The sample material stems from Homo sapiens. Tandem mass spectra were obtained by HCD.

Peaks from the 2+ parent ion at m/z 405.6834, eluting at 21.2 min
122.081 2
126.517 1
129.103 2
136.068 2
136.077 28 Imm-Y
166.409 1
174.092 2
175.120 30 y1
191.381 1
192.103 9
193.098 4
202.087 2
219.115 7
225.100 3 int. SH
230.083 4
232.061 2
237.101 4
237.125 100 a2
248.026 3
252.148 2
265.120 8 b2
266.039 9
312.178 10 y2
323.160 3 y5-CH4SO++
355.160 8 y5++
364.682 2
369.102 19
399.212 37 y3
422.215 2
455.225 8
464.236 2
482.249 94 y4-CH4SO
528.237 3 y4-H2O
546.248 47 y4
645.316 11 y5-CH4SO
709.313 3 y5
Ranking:
- TYM(+15.99)SHR | 99%
Formula: C33H51N11O11S
Theoretical neutral mass: 809.3490 Da
Mass error: +4.0 ppm
Intensity explained: 81%
Bonds covered: 5 of 5
Protein's organism: Homo sapiens
Observed mass: 809.352 Da
Order not shown by the fragments: none